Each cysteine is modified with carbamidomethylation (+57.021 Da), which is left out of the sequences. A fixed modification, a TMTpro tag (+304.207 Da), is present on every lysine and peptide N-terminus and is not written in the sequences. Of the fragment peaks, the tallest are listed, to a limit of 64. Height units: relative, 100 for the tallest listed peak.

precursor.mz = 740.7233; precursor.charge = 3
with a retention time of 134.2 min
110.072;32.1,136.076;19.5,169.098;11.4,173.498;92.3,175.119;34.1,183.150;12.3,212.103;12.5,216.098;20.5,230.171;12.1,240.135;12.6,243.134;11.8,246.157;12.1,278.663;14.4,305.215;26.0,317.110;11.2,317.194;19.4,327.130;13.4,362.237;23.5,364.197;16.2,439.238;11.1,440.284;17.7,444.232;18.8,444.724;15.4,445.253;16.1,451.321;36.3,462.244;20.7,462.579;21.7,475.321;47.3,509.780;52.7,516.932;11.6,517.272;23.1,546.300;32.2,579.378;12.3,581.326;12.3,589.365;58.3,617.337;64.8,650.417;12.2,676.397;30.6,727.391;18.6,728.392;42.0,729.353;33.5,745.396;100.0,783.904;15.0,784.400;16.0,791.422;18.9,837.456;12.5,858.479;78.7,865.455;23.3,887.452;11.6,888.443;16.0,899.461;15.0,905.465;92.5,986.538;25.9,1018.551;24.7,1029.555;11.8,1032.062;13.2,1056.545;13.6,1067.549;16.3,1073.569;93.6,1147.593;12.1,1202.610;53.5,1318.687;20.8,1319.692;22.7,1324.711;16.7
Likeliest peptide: GINSN(deam)NLESQLQATQAAR - 0.95
Chemical formula: C85[13C]7H155N27[15N]2O34
Error: +0.6 ppm
Matched intensity: 57%
Measured neutral mass: 2219.148 Da
Peak annotations: 175.119 is y1, 246.157 is y2, 317.194 is y3, 445.253 is y4, 546.300 is y5, 617.337 is y6, 745.396 is y7, 858.479 is y8, 986.538 is y9, 1073.569 is y10, 1202.610 is y11, 362.237 is b1, 475.321 is b2, 589.365 is b3, 676.397 is b4, 791.422 is b5, 905.465 is b6, 1018.551 is b7, 1147.593 is b8, 727.391 is y7-H2O, 364.197 is y7-H2O++, 1056.545 is y10-NH3, 887.452 is b6-H2O, 888.443 is b6-NH3, 216.098 is internal SQ, 243.134 is internal LE, 317.110 is internal NSN(deam), 305.215 is intact tag

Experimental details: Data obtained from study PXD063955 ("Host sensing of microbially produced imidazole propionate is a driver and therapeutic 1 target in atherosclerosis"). The sample material stems from Mus musculus. Protease used: trypsin. For these measurements the instrument was Orbitrap Fusion and fragmentation was done by HCD.